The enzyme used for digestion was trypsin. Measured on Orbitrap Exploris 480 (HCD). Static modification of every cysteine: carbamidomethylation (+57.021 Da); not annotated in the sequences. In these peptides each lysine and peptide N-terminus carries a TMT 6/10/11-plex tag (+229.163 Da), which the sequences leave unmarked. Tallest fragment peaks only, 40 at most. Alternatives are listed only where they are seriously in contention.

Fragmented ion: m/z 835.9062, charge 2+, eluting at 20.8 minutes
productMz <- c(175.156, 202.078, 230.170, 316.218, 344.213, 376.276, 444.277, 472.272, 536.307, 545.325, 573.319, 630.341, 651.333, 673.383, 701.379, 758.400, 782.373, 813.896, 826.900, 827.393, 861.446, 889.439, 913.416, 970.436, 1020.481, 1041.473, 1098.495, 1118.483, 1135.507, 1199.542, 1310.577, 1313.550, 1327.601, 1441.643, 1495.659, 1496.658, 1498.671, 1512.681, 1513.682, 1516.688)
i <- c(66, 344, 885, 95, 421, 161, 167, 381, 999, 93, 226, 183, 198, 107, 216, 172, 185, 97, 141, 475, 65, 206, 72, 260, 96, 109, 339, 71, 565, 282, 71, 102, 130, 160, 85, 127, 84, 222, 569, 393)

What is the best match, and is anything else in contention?
NQTGAGMMDCK
Confidence in the match: near certain, 99%

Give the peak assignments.
intact tag at 230.170 | a1+ at 316.218 | b1+ at 344.213 | y1+ at 376.276 | a2+ at 444.277 | b2+ at 472.272 | y2+ at 536.307 | a3+ at 545.325 | b3+ at 573.319 | b4+ at 630.341 | y3+ at 651.333 | a5+ at 673.383 | b5+ at 701.379 | b6+ at 758.400 | y4+ at 782.373 | precursor-H2O++ at 826.900 | precursor-NH3++ at 827.393 | a7+ at 861.446 | b7+ at 889.439 | y5+ at 913.416 | y6+ at 970.436 | b8+ at 1020.481 | y7+ at 1041.473 | y8+ at 1098.495 | b9-NH3+ at 1118.483 | b9+ at 1135.507 | y9+ at 1199.542 | y10-NH3+ at 1310.577 | y10+ at 1327.601

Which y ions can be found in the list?
y1, y2, y3, y4, y5, y6, y7, y8, y9 and y10.

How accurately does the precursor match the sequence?
Error -0.8 ppm vs. calculated m/z 835.9069.

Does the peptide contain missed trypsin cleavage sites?
Zero missed sites.